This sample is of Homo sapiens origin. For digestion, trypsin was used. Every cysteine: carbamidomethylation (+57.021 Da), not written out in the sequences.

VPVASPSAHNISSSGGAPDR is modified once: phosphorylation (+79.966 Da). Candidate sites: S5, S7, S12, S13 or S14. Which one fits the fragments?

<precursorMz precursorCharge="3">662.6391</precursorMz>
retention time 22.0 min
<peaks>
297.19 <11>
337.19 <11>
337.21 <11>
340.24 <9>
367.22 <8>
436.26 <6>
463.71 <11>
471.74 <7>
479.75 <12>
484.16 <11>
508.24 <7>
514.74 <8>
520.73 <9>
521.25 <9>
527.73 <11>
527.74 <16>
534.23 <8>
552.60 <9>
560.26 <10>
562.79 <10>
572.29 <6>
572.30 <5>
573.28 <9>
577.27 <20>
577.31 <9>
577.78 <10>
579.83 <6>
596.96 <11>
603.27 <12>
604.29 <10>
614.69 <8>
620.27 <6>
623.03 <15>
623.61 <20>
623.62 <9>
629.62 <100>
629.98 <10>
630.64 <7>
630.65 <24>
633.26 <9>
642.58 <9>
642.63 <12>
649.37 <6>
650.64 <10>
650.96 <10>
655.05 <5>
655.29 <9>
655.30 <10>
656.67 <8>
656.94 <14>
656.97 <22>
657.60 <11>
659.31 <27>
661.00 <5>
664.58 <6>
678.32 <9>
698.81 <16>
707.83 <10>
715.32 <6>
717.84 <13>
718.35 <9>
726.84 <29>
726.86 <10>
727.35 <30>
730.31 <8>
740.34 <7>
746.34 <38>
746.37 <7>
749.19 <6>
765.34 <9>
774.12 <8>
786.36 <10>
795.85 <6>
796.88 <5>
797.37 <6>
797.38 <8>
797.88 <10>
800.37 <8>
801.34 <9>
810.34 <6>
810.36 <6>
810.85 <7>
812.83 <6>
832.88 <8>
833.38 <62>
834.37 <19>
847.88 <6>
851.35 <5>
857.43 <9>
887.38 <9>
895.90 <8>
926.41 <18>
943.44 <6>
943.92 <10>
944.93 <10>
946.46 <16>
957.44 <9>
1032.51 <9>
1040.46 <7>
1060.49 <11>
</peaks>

Localized to S5: VPVAS(ph)PSAHNISSSGGAPDR. Looking at b5 at 534.23, y14^2+ at 678.32 and y15^2+ at 726.84, the match is with S5, not with S7. Agreement with b11^2+ at 577.27, y15^2+ at 726.84 and y9 at 833.38 is found for S5 but not for S12. Evidence: y15^2+ at 726.84, y8 at 746.34 and y9 at 833.38. Fits S5. Does not fit S13.

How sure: almost certain
Peak assignments:
629.62  y19^3+
833.38  y9
746.34  y8
726.84  y15^2+
659.31  y7
656.97  precursor-NH3^3+
577.27  b11^2+
926.41  b9
946.46  y10
698.81  b14-H2O^2+
717.84  y15-H2O^2+
463.71  b9^2+
1060.49  y11
629.98  precursor-H3PO4^3+
655.30  b13-H2O^2+
707.83  b14^2+
797.88  y17-H3PO4^2+ 13C2
943.92  y19^2+
678.32  y14^2+
520.73  b10^2+
801.34  y16-H2O^2+
857.43  b19-H3PO4^2+
534.23  b5
800.37  b17^2+
797.38  y17-H3PO4^2+ 13C
810.85  y16^2+ 13C
471.74  b10-H3PO4^2+
1040.46  b10
572.29  y6
797.37  y17-H3PO4^2+ 13C
436.26  b5-H3PO4
810.34  y16^2+
796.88  y17-H3PO4^2+